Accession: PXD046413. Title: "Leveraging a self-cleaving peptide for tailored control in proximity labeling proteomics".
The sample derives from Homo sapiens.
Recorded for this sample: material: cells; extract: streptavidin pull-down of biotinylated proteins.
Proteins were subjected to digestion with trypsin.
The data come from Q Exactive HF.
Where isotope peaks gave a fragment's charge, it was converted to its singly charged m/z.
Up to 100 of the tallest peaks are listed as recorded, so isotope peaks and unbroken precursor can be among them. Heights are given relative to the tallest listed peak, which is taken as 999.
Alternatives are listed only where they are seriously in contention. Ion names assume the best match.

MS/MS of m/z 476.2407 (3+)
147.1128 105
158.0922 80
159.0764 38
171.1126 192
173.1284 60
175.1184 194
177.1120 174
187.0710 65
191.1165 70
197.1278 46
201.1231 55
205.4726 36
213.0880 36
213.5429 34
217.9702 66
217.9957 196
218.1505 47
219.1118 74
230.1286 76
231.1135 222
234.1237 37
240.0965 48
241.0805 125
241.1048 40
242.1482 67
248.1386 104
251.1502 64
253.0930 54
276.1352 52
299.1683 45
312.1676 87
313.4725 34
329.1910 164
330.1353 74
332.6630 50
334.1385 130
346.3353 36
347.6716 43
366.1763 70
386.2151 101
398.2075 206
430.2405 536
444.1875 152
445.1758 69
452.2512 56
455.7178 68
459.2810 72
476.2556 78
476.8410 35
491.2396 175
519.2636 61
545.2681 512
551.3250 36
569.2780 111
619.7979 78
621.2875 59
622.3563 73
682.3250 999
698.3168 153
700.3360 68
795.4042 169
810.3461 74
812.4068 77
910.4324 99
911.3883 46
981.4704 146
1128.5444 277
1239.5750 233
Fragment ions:
175.1184 y1 +R
329.1910 y3 +PG
430.2405 y4 +T
545.2681 y5 +D
682.3250 y6 +H
795.4042 y7 +L
398.2075 y7++
910.4324 y8 +D
455.7178 y8++
981.4704 y9 +A
491.2396 y9++
1128.5444 y10 +F
171.1126 b2 +AV
299.1683 b3 +Q
158.0922 y1-NH3
312.1676 y3-NH3
332.6630 y6-H2O++
1239.5750 y11-NH3
619.7979 y11-H2O++
159.0764 internal-AD-CO
187.0710 internal-AD
191.1165 internal-FA-CO
219.1118 internal-FA
248.1386 internal-QF-CO
251.1502 internal-LH
253.0930 internal-HD
276.1352 internal-QF
334.1385 internal-FAD
366.1763 internal-DLH
Peptide: AVQFADLHDTPGR - 99%
Mods: none; Monoisotopic mass: 1425.7001 Da; Explained intensity: 63%; Bonds covered: 10 of 12; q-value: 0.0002; Source protein: Acetyl-CoA carboxylase 1 (ACACA, Q13085); Residues: 2183-2195; Peptide ends: one end was not made by the enzyme; Stretches of unproven order: A1-V2, P11-G12